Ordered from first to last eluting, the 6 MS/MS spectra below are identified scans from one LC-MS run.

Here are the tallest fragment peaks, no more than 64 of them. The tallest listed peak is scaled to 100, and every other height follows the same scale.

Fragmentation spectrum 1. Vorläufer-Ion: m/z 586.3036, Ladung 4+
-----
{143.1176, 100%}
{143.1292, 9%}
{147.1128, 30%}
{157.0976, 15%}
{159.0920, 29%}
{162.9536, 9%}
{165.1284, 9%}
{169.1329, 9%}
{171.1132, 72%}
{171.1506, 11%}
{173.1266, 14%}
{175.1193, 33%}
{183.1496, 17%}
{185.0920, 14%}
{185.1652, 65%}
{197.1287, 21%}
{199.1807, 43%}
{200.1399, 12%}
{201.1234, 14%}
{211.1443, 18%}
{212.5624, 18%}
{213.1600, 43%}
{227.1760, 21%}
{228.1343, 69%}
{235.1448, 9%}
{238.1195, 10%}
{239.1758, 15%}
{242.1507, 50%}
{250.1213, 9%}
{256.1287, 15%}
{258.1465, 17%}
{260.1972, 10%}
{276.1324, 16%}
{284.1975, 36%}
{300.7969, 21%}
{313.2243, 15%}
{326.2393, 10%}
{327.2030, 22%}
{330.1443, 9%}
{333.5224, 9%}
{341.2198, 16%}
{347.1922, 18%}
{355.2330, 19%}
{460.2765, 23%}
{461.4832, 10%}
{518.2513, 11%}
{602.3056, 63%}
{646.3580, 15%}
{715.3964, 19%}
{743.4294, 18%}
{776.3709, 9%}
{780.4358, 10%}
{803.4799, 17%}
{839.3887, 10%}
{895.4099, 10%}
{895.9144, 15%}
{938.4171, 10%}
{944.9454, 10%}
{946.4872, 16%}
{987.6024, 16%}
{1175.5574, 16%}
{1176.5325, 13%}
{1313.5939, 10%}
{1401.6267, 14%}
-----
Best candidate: VAGLLVLNYSHDYNHWLAT[Formyl]K
ID confidence: 90%
Close rivals: none
Annotation:
-----
{143.1176, 100%} [a2+]
{143.1292, 9%} [n/a]
{147.1128, 30%} [y1+]
{157.0976, 15%} [n/a]
{159.0920, 29%} [imm. W]
{162.9536, 9%} [n/a]
{165.1284, 9%} [n/a]
{169.1329, 9%} [n/a]
{171.1132, 72%} [b2+]
{171.1506, 11%} [n/a]
{173.1266, 14%} [n/a]
{175.1193, 33%} [n/a]
{183.1496, 17%} [n/a]
{185.0920, 14%} [n/a]
{185.1652, 65%} [n/a]
{197.1287, 21%} [n/a]
{199.1807, 43%} [n/a]
{200.1399, 12%} [a3+]
{201.1234, 14%} [n/a]
{211.1443, 18%} [n/a]
{212.5624, 18%} [n/a]
{213.1600, 43%} [n/a]
{227.1760, 21%} [n/a]
{228.1343, 69%} [b3+]
{235.1448, 9%} [n/a]
{238.1195, 10%} [n/a]
{239.1758, 15%} [n/a]
{242.1507, 50%} [internal-AGL]
{250.1213, 9%} [n/a]
{256.1287, 15%} [n/a]
{258.1465, 17%} [y2-H2O+]
{260.1972, 10%} [n/a]
{276.1324, 16%} [n/a]
{284.1975, 36%} [internal-GLL]
{300.7969, 21%} [n/a]
{313.2243, 15%} [a4+]
{326.2393, 10%} [n/a]
{327.2030, 22%} [internal-VLN]
{330.1443, 9%} [n/a]
{333.5224, 9%} [n/a]
{341.2198, 16%} [b4+]
{347.1922, 18%} [y3+]
{355.2330, 19%} [internal-AGLL]
{460.2765, 23%} [y4+]
{461.4832, 10%} [n/a]
{518.2513, 11%} [n/a]
{602.3056, 63%} [n/a]
{646.3580, 15%} [y5+]
{715.3964, 19%} [n/a]
{743.4294, 18%} [n/a]
{776.3709, 9%} [n/a]
{780.4358, 10%} [n/a]
{803.4799, 17%} [n/a]
{839.3887, 10%} [n/a]
{895.4099, 10%} [y14++]
{895.9144, 15%} [y14++ isotope]
{938.4171, 10%} [n/a]
{944.9454, 10%} [y15++]
{946.4872, 16%} [n/a]
{987.6024, 16%} [n/a]
{1175.5574, 16%} [y9+]
{1176.5325, 13%} [n/a]
{1313.5939, 10%} [n/a]
{1401.6267, 14%} [n/a]
-----

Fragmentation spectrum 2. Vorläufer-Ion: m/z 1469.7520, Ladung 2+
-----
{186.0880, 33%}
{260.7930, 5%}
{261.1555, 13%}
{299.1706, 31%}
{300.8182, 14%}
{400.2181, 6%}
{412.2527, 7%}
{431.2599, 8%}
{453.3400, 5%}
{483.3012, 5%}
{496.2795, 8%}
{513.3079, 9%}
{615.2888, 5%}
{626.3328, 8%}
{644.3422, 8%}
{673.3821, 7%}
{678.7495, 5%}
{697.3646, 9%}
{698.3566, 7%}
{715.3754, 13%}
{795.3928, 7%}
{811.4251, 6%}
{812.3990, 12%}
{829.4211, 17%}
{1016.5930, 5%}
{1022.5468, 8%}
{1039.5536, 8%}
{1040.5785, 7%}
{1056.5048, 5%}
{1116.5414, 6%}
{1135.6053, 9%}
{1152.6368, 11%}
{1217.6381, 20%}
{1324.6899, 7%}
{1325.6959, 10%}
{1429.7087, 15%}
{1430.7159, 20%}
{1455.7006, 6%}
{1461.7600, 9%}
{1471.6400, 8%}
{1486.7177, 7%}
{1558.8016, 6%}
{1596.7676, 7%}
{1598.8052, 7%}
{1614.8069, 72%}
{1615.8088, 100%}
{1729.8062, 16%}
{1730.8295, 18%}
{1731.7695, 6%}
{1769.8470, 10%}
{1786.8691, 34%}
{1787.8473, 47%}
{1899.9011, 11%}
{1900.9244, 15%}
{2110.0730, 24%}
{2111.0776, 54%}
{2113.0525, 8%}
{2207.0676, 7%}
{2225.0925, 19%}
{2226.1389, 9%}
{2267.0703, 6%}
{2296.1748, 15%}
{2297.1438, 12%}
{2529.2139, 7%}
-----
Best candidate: GQILTMANPIIGN[Deamidated]GGAPDTTARDELGLNK
ID confidence: 99%
Close rivals: none
Annotation:
-----
{186.0880, 33%} [b2+]
{260.7930, 5%} [n/a]
{261.1555, 13%} [y2+]
{299.1706, 31%} [b3+]
{300.8182, 14%} [n/a]
{400.2181, 6%} [n/a]
{412.2527, 7%} [b4+]
{431.2599, 8%} [y4+]
{453.3400, 5%} [n/a]
{483.3012, 5%} [n/a]
{496.2795, 8%} [b5-NH3+]
{513.3079, 9%} [b5+]
{615.2888, 5%} [n/a]
{626.3328, 8%} [b6-H2O+]
{644.3422, 8%} [b6+]
{673.3821, 7%} [y6+]
{678.7495, 5%} [n/a]
{697.3646, 9%} [b7-H2O+]
{698.3566, 7%} [b7-NH3+]
{715.3754, 13%} [b7+]
{795.3928, 7%} [n/a]
{811.4251, 6%} [b8-H2O+]
{812.3990, 12%} [b8-NH3+]
{829.4211, 17%} [b8+]
{1016.5930, 5%} [n/a]
{1022.5468, 8%} [b10-NH3+]
{1039.5536, 8%} [b10+]
{1040.5785, 7%} [n/a]
{1056.5048, 5%} [n/a]
{1116.5414, 6%} [n/a]
{1135.6053, 9%} [b11-NH3+]
{1152.6368, 11%} [b11+]
{1217.6381, 20%} [y11+]
{1324.6899, 7%} [b13+]
{1325.6959, 10%} [b13+ isotope]
{1429.7087, 15%} [y13+]
{1430.7159, 20%} [y13+ isotope]
{1455.7006, 6%} [n/a]
{1461.7600, 9%} [n/a]
{1471.6400, 8%} [n/a]
{1486.7177, 7%} [n/a]
{1558.8016, 6%} [n/a]
{1596.7676, 7%} [y16-H2O+]
{1598.8052, 7%} [n/a]
{1614.8069, 72%} [y16+]
{1615.8088, 100%} [y16+ isotope]
{1729.8062, 16%} [y17+]
{1730.8295, 18%} [n/a]
{1731.7695, 6%} [n/a]
{1769.8470, 10%} [y18-NH3+]
{1786.8691, 34%} [y18+]
{1787.8473, 47%} [n/a]
{1899.9011, 11%} [n/a]
{1900.9244, 15%} [n/a]
{2110.0730, 24%} [y21+]
{2111.0776, 54%} [y21+ isotope]
{2113.0525, 8%} [n/a]
{2207.0676, 7%} [y22-NH3+]
{2225.0925, 19%} [n/a]
{2226.1389, 9%} [n/a]
{2267.0703, 6%} [n/a]
{2296.1748, 15%} [n/a]
{2297.1438, 12%} [n/a]
{2529.2139, 7%} [n/a]
-----

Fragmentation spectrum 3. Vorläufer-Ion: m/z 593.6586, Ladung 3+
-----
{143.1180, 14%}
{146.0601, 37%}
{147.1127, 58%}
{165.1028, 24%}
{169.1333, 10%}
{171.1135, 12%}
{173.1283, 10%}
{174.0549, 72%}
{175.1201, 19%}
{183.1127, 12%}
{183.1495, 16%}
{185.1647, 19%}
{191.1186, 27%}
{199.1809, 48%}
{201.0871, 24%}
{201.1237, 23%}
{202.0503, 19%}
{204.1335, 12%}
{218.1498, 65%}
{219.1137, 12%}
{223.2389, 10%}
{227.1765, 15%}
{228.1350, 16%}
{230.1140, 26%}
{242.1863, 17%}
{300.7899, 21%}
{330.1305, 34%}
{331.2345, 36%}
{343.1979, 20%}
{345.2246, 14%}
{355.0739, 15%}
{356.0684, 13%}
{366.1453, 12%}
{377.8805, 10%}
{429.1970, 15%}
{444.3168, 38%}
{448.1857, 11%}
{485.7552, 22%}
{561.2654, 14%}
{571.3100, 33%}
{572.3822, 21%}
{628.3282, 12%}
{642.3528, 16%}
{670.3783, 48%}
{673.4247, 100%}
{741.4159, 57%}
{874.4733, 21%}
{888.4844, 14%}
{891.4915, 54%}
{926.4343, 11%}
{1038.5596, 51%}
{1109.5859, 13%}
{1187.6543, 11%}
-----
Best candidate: LKAEEVAFW[Dioxidation]TQLLAK
ID confidence: 90%
Close rivals: none
Annotation:
-----
{143.1180, 14%} [internal-VA-CO]
{146.0601, 37%} [n/a]
{147.1127, 58%} [y1+]
{165.1028, 24%} [n/a]
{169.1333, 10%} [n/a]
{171.1135, 12%} [internal-VA]
{173.1283, 10%} [n/a]
{174.0549, 72%} [n/a]
{175.1201, 19%} [n/a]
{183.1127, 12%} [n/a]
{183.1495, 16%} [n/a]
{185.1647, 19%} [n/a]
{191.1186, 27%} [internal-AF-CO]
{199.1809, 48%} [internal-LL-CO]
{201.0871, 24%} [internal-AE]
{201.1237, 23%} [y2-NH3+]
{202.0503, 19%} [n/a]
{204.1335, 12%} [n/a]
{218.1498, 65%} [y2+]
{219.1137, 12%} [internal-AF]
{223.2389, 10%} [n/a]
{227.1765, 15%} [internal-LL]
{228.1350, 16%} [n/a]
{230.1140, 26%} [internal-TQ]
{242.1863, 17%} [b2+]
{300.7899, 21%} [n/a]
{330.1305, 34%} [internal-AEE]
{331.2345, 36%} [y3+]
{343.1979, 20%} [internal-TQL]
{345.2246, 14%} [n/a]
{355.0739, 15%} [n/a]
{356.0684, 13%} [n/a]
{366.1453, 12%} [internal-FW[Dioxidation]]
{377.8805, 10%} [n/a]
{429.1970, 15%} [internal-AEEV]
{444.3168, 38%} [y4+]
{448.1857, 11%} [internal-W[Dioxidation]TQ]
{485.7552, 22%} [n/a]
{561.2654, 14%} [internal-W[Dioxidation]TQL]
{571.3100, 33%} [b5+]
{572.3822, 21%} [y5+]
{628.3282, 12%} [n/a]
{642.3528, 16%} [n/a]
{670.3783, 48%} [b6+]
{673.4247, 100%} [y6+]
{741.4159, 57%} [b7+]
{874.4733, 21%} [y7-NH3+]
{888.4844, 14%} [b8+]
{891.4915, 54%} [y7+]
{926.4343, 11%} [n/a]
{1038.5596, 51%} [y8+]
{1109.5859, 13%} [y9+]
{1187.6543, 11%} [n/a]
-----

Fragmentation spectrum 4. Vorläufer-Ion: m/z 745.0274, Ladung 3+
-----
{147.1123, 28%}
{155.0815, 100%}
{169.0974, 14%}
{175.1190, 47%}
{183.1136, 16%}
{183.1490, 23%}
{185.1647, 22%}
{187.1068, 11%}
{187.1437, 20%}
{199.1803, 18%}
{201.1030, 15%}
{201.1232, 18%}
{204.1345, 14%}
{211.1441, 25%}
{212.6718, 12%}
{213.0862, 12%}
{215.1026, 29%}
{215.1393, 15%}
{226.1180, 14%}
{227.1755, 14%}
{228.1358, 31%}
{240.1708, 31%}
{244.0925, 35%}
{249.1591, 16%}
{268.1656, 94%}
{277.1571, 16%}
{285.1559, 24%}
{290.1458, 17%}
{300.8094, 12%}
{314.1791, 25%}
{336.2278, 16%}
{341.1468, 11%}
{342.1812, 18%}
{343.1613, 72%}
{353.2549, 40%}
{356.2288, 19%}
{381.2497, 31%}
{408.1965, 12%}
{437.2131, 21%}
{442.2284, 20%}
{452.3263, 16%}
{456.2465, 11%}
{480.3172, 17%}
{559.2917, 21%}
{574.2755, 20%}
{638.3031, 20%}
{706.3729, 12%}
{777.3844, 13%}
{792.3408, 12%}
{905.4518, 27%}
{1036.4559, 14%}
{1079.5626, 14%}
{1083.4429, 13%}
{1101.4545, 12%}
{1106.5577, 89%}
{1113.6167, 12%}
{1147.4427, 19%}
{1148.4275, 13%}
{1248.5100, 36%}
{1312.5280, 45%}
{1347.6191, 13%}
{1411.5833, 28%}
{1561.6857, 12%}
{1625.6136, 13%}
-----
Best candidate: GPLLVQDVVFT[Formyl]DEM[Oxidation]AHFDR
ID confidence: 85%
Close rivals: none
Annotation:
-----
{147.1123, 28%} [n/a]
{155.0815, 100%} [b2+]
{169.0974, 14%} [n/a]
{175.1190, 47%} [y1+]
{183.1136, 16%} [n/a]
{183.1490, 23%} [n/a]
{185.1647, 22%} [n/a]
{187.1068, 11%} [n/a]
{187.1437, 20%} [n/a]
{199.1803, 18%} [n/a]
{201.1030, 15%} [n/a]
{201.1232, 18%} [n/a]
{204.1345, 14%} [n/a]
{211.1441, 25%} [n/a]
{212.6718, 12%} [n/a]
{213.0862, 12%} [n/a]
{215.1026, 29%} [n/a]
{215.1393, 15%} [n/a]
{226.1180, 14%} [n/a]
{227.1755, 14%} [n/a]
{228.1358, 31%} [n/a]
{240.1708, 31%} [a3+]
{244.0925, 35%} [n/a]
{249.1591, 16%} [n/a]
{268.1656, 94%} [b3+]
{277.1571, 16%} [n/a]
{285.1559, 24%} [n/a]
{290.1458, 17%} [y2+]
{300.8094, 12%} [n/a]
{314.1791, 25%} [n/a]
{336.2278, 16%} [n/a]
{341.1468, 11%} [n/a]
{342.1812, 18%} [n/a]
{343.1613, 72%} [internal-VQD]
{353.2549, 40%} [a4+]
{356.2288, 19%} [n/a]
{381.2497, 31%} [b4+]
{408.1965, 12%} [n/a]
{437.2131, 21%} [y3+]
{442.2284, 20%} [internal-VQDV]
{452.3263, 16%} [a5+]
{456.2465, 11%} [internal-LVQD]
{480.3172, 17%} [b5+]
{559.2917, 21%} [n/a]
{574.2755, 20%} [y4+]
{638.3031, 20%} [n/a]
{706.3729, 12%} [b7-NH3+]
{777.3844, 13%} [n/a]
{792.3408, 12%} [y6+]
{905.4518, 27%} [n/a]
{1036.4559, 14%} [n/a]
{1079.5626, 14%} [n/a]
{1083.4429, 13%} [n/a]
{1101.4545, 12%} [y9-CH4SO+]
{1106.5577, 89%} [n/a]
{1113.6167, 12%} [n/a]
{1147.4427, 19%} [y9-H2O+]
{1148.4275, 13%} [y9-NH3+]
{1248.5100, 36%} [n/a]
{1312.5280, 45%} [y10+]
{1347.6191, 13%} [n/a]
{1411.5833, 28%} [y11+]
{1561.6857, 12%} [y13-CH4SO+]
{1625.6136, 13%} [n/a]
-----

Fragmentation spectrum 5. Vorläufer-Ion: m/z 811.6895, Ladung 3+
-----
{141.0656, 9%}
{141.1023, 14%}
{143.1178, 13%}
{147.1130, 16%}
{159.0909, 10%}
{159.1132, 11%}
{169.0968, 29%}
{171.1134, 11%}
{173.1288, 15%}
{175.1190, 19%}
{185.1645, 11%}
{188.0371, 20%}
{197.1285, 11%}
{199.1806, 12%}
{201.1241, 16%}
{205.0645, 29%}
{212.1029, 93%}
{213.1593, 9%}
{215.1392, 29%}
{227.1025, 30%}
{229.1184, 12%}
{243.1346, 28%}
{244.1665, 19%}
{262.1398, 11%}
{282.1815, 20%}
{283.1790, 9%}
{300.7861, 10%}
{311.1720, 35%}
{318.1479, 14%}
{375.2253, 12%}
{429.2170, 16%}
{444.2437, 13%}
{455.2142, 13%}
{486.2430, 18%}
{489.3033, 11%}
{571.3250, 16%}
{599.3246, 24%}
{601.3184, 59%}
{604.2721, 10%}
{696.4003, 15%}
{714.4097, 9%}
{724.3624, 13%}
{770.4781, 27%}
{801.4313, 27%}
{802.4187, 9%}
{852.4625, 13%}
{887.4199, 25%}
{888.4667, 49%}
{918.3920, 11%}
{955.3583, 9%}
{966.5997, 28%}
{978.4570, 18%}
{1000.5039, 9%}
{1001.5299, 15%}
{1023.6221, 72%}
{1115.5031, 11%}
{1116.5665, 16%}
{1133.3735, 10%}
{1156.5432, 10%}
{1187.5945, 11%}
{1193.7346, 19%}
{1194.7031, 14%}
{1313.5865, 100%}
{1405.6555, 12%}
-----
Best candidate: GM[Oxidation]SADPEEYDLADLSSLPEIDK with a sodium ion in place of a proton (+21.982 Da) (unlocalised)
ID confidence: 90%
Close rivals: none
Annotation:
-----
{141.0656, 9%} [b2-CH4SO+]
{141.1023, 14%} [n/a]
{143.1178, 13%} [n/a]
{147.1130, 16%} [y1+]
{159.0909, 10%} [n/a]
{159.1132, 11%} [n/a]
{169.0968, 29%} [n/a]
{171.1134, 11%} [n/a]
{173.1288, 15%} [n/a]
{175.1190, 19%} [n/a]
{185.1645, 11%} [n/a]
{188.0371, 20%} [n/a]
{197.1285, 11%} [n/a]
{199.1806, 12%} [n/a]
{201.1241, 16%} [n/a]
{205.0645, 29%} [b2+]
{212.1029, 93%} [n/a]
{213.1593, 9%} [n/a]
{215.1392, 29%} [n/a]
{227.1025, 30%} [n/a]
{229.1184, 12%} [n/a]
{243.1346, 28%} [n/a]
{244.1665, 19%} [n/a]
{262.1398, 11%} [y2+]
{282.1815, 20%} [n/a]
{283.1790, 9%} [n/a]
{300.7861, 10%} [n/a]
{311.1720, 35%} [n/a]
{318.1479, 14%} [n/a]
{375.2253, 12%} [y3+]
{429.2170, 16%} [n/a]
{444.2437, 13%} [n/a]
{455.2142, 13%} [internal-PEID]
{486.2430, 18%} [n/a]
{489.3033, 11%} [n/a]
{571.3250, 16%} [n/a]
{599.3246, 24%} [n/a]
{601.3184, 59%} [y5+]
{604.2721, 10%} [n/a]
{696.4003, 15%} [y6-H2O+]
{714.4097, 9%} [y6+]
{724.3624, 13%} [n/a]
{770.4781, 27%} [n/a]
{801.4313, 27%} [y7+]
{802.4187, 9%} [n/a]
{852.4625, 13%} [n/a]
{887.4199, 25%} [n/a]
{888.4667, 49%} [y8+]
{918.3920, 11%} [n/a]
{955.3583, 9%} [n/a]
{966.5997, 28%} [n/a]
{978.4570, 18%} [y17++]
{1000.5039, 9%} [n/a]
{1001.5299, 15%} [n/a]
{1023.6221, 72%} [n/a]
{1115.5031, 11%} [n/a]
{1116.5665, 16%} [y10+]
{1133.3735, 10%} [b10+]
{1156.5432, 10%} [n/a]
{1187.5945, 11%} [n/a]
{1193.7346, 19%} [n/a]
{1194.7031, 14%} [n/a]
{1313.5865, 100%} [n/a]
{1405.6555, 12%} [n/a]
-----

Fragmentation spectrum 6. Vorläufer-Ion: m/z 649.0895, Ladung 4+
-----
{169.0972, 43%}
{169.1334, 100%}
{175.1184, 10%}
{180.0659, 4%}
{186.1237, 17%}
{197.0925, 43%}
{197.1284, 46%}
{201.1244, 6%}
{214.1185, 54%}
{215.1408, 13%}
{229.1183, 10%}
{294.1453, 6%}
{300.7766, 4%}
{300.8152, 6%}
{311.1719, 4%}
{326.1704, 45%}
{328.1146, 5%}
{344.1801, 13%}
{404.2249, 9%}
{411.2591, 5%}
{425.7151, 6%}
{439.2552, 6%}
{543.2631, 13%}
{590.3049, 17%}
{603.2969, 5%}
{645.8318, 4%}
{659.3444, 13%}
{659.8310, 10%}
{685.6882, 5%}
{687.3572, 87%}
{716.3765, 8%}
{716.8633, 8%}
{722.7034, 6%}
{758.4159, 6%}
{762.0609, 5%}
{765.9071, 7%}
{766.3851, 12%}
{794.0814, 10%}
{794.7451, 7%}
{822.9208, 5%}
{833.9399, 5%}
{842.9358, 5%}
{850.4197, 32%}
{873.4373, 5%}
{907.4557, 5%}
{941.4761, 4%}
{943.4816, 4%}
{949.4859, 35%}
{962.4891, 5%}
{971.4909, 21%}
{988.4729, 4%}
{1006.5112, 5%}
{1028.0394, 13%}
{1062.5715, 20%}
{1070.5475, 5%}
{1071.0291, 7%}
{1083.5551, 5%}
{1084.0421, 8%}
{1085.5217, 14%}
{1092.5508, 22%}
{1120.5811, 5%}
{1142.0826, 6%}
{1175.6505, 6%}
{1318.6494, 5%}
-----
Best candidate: VNPVEIGAESLASLLIVYPWTQR with a calcium ion in place of two protons (+37.947 Da); the site is not settled
ID confidence: 90%
Close rivals: none
Annotation:
-----
{169.0972, 43%} [n/a]
{169.1334, 100%} [internal-PV-CO]
{175.1184, 10%} [y1+]
{180.0659, 4%} [n/a]
{186.1237, 17%} [a2+]
{197.0925, 43%} [b2-NH3+]
{197.1284, 46%} [internal-PV]
{201.1244, 6%} [internal-SL]
{214.1185, 54%} [b2+]
{215.1408, 13%} [n/a]
{229.1183, 10%} [internal-VE]
{294.1453, 6%} [b3-NH3+]
{300.7766, 4%} [n/a]
{300.8152, 6%} [n/a]
{311.1719, 4%} [b3+]
{326.1704, 45%} [internal-PVE]
{328.1146, 5%} [n/a]
{344.1801, 13%} [y5++]
{404.2249, 9%} [y3+]
{411.2591, 5%} [n/a]
{425.7151, 6%} [y6++]
{439.2552, 6%} [internal-PVEI]
{543.2631, 13%} [n/a]
{590.3049, 17%} [y4+]
{603.2969, 5%} [n/a]
{645.8318, 4%} [n/a]
{659.3444, 13%} [n/a]
{659.8310, 10%} [n/a]
{685.6882, 5%} [n/a]
{687.3572, 87%} [y5+]
{716.3765, 8%} [n/a]
{716.8633, 8%} [n/a]
{722.7034, 6%} [n/a]
{758.4159, 6%} [n/a]
{762.0609, 5%} [n/a]
{765.9071, 7%} [n/a]
{766.3851, 12%} [n/a]
{794.0814, 10%} [n/a]
{794.7451, 7%} [n/a]
{822.9208, 5%} [n/a]
{833.9399, 5%} [n/a]
{842.9358, 5%} [n/a]
{850.4197, 32%} [y6+]
{873.4373, 5%} [n/a]
{907.4557, 5%} [y15++]
{941.4761, 4%} [n/a]
{943.4816, 4%} [n/a]
{949.4859, 35%} [y7+]
{962.4891, 5%} [y17-H2O++]
{971.4909, 21%} [y17++]
{988.4729, 4%} [n/a]
{1006.5112, 5%} [n/a]
{1028.0394, 13%} [y18++]
{1062.5715, 20%} [y8+]
{1070.5475, 5%} [n/a]
{1071.0291, 7%} [n/a]
{1083.5551, 5%} [y19-H2O++]
{1084.0421, 8%} [y19-NH3++]
{1085.5217, 14%} [n/a]
{1092.5508, 22%} [y19++]
{1120.5811, 5%} [n/a]
{1142.0826, 6%} [y20++]
{1175.6505, 6%} [y9+]
{1318.6494, 5%} [n/a]
-----

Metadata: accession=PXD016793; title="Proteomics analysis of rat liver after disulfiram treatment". The sample was taken from Rattus norvegicus. Sample details: strain: Sprague-Dawley; material: liver; treatment: disulfiram; dose: 100 mg/kg body weight; medium: standard diet; time: 12 weeks. The enzyme used for digestion was trypsin. MS/MS on Q Exactive, fragmentation by HCD.